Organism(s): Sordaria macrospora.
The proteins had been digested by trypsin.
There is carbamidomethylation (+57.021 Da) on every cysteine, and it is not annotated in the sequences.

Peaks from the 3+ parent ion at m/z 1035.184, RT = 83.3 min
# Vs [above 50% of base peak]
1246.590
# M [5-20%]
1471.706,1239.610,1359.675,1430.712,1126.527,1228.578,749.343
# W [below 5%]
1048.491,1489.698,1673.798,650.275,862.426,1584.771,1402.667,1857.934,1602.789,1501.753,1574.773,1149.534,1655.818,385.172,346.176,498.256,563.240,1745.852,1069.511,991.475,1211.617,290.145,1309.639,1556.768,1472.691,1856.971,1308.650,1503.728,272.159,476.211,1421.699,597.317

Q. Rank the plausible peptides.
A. AVGNLQGHDSFIYSLAALPTGEIVSSGEDR (very strong, 99%)

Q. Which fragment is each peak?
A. 272.16 -> internal SLA, 290.15 -> y2, 385.17 -> internal PTGE, 476.21 -> y4, 498.26 -> internal PTGEI, 563.24 -> y5, 650.28 -> y6, 749.34 -> y7, 862.43 -> y8, 991.48 -> y9, 1048.49 -> y10, 1126.53 -> b11, 1149.53 -> y11, 1211.62 -> a12, 1228.58 -> y12-H2O, 1239.61 -> b12, 1246.59 -> y12, 1359.68 -> y13, 1402.67 -> b13, 1430.71 -> y14, 1471.71 -> b14-H2O, 1472.69 -> b14-NH3, 1489.70 -> b14, 1501.75 -> y15, 1584.77 -> b15-H2O, 1602.79 -> b15, 1655.82 -> b16-H2O, 1857.93 -> b18

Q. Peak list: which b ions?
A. b11, b12, b13, b14, b15 and b18.

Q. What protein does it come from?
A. Uncharacterized protein (SMACR_01567, A0A8S9A1I9), residues 238 to 267.

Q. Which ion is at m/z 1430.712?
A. mz=1430.712; ion=y14; description=the last 14 residues (ALPTGEIVSSGEDR), charge 1+